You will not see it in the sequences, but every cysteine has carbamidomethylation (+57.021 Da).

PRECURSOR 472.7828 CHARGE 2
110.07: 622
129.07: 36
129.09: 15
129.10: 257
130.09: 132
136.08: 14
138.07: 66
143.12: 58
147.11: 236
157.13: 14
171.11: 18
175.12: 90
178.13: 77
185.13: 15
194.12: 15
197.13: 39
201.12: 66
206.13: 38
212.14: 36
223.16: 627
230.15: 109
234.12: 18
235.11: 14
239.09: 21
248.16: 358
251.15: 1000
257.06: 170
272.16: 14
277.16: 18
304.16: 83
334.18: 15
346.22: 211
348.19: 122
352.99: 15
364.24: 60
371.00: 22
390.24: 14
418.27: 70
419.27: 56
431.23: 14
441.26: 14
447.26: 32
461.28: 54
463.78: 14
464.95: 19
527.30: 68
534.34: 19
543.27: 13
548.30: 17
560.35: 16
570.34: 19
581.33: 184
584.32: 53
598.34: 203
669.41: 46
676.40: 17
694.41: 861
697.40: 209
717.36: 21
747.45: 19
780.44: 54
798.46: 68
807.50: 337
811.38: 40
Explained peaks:
147.11  y1 +K
248.16  y2 +T
418.27  y4 +AV
581.33  y5 +Y
694.41  y6 +L
807.50  y7 +L
251.15  b2 +HL
364.24  b3 +L
527.30  b4 +Y
598.34  b5 +A
697.40  b6 +V
129.10  y1-H2O
130.09  y1-NH3
230.15  y2-H2O
201.12  y4-NH3++
676.40  y6-H2O
346.22  b3-H2O
780.44  b7-H2O
223.16  a2
570.34  a5
669.41  a6
463.78  precursor-H2O++
143.12  AV-CO internal
171.11  AV internal
235.11  YA internal
272.16  AVT internal
277.16  LY internal
334.18  YAV internal
348.19  LYA internal
390.24  LLY internal
447.26  LYAV internal
461.28  LLYA internal
110.07  imm. H
136.08  imm. Y
Match: HLLYAVTK
Assignment confidence: confident
Competing matches: nothing close
Modified residues: none; Calculated monoisotopic mass: 943.5491 Da; Explained intensity: 84%; Protein match: Leucine-rich repeat-containing protein 31 (LRRC31, Q6UY01); Measured neutral mass: 943.551 Da

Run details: The sample originates from Homo sapiens. The digest was prepared with trypsin. The technique used to fragment the peptides was HCD.